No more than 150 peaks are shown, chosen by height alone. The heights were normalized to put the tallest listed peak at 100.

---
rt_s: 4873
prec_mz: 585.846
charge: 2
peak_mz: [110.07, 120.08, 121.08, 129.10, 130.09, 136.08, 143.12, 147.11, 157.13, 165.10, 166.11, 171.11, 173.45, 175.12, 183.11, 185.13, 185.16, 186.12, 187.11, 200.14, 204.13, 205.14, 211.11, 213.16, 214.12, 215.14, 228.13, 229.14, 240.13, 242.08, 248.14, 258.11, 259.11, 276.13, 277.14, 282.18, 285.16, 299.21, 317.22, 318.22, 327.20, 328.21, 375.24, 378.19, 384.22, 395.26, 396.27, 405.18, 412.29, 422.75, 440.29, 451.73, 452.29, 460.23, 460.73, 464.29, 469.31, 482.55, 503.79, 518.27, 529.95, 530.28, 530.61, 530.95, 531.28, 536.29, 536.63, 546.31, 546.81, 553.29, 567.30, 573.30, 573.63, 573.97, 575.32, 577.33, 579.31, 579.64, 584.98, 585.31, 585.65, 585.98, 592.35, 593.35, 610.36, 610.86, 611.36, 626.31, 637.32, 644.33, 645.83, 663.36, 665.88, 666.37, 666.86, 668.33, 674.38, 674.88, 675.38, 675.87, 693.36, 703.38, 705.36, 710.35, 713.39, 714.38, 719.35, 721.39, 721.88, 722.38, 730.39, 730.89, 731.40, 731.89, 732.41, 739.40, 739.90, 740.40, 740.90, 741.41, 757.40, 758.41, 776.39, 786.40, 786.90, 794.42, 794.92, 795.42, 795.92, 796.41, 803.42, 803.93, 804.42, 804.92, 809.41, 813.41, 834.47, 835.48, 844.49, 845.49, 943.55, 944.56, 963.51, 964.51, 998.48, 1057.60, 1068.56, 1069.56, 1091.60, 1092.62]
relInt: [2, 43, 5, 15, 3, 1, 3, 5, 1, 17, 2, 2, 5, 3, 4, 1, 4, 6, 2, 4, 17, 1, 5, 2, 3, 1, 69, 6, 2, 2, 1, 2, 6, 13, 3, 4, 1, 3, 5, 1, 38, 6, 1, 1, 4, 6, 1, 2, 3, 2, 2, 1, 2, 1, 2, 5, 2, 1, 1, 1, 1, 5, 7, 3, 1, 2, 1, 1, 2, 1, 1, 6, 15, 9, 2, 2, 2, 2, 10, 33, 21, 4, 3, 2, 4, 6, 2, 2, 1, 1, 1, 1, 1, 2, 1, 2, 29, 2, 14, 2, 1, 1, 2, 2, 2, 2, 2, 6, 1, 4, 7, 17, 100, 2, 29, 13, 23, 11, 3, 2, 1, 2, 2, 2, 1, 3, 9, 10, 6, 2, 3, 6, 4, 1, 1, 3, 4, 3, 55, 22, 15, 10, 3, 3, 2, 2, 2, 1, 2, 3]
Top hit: LNVIGPTTSIR
Certainty: 99%
Other candidates: n/a
PTMs: none
Elemental formula: C51H91N15O16
Intensity explained: 45%
Bonds covered: 8 of 10
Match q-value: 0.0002
Source protein: Hydrolyase, tartrate beta subunit/fumarate domain protein, Fe-S type (CLOSTASPAR_01201, C0CW47)
Organism: [Clostridium] asparagiforme
Observed mass: 1169.677 Da
Order not shown by the fragments: S9-I10
Assignments:
143.12	int(IG-CO)
171.11	int(IG)
175.12	y(1)
185.16	int(VI-CO)
186.12	int(NV-CO)
200.14	a(2)
211.11	b(2)-NH3
213.16	int(VI)
214.12	int(NV)
228.13	b(2)
229.14	b(2) M+1
299.21	a(3)
327.20	b(3)
328.21	b(3) M+1
375.24	y(3)
384.22	int(NVIG)
412.29	a(4)
422.75	y(8)++
440.29	b(4)
577.33	y(5)
674.38	y(6)
675.38	y(6) M+1
713.39	y(7)-H2O
731.40	y(7)
732.41	y(7) M+1
844.49	y(8)
845.49	y(8) M+1
943.55	y(9)
944.56	y(9) M+1
1057.60	y(10)
Probably mixed in: FQEEKKELEQFIGK (3+), giving y(1) 147.11, y(2) 204.13, b(2) 276.13, y(3) 317.22, b(3) 405.18, y(4) 464.29, y(5) 592.35, y(6) 721.39, y(7) 834.47, y(8) 963.51

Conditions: Sample details: material: cell lysate; treatment: vehicle (DMSO); time: 4 h. The proteins underwent trypsin digestion. The spectra were recorded on Orbitrap Fusion.